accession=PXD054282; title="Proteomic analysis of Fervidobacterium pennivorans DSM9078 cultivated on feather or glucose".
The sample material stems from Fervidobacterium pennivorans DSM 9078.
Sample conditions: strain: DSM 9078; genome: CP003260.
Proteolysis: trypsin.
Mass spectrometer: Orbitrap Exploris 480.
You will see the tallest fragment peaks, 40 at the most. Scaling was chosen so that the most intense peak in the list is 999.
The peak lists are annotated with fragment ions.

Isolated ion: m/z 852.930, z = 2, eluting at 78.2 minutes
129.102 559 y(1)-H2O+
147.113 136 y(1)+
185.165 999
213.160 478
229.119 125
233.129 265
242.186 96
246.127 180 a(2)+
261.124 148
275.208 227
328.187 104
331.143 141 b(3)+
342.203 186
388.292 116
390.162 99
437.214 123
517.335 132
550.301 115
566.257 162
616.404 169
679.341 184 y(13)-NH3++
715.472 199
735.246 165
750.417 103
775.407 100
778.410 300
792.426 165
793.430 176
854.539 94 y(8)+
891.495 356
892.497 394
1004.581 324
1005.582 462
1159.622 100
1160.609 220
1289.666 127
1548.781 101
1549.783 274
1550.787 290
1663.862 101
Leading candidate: C[Carbamidomethyl]LGAC[Carbamidomethyl]SMAPVVLIGEK
Confidence in the match: low
Competing matches: QPRAAVSFEQSDELK - very low
The fragments do not clearly separate these candidates.
Another precursor seems to contribute: IVELADHILPYEDDDVVVEIKK, charge 3, m/z 851.46; its peaks: b(2)+ 213.160, y(2)+ 275.208, b(3)+ 342.203, y(3)+ 388.292, y(4)+ 517.335, y(5)+ 616.404, y(6)+ 715.472, b(7)+ 778.410, b(8)+ 891.495, b(9)+ 1004.581, y(10)+ 1159.622, y(13)+ 1548.781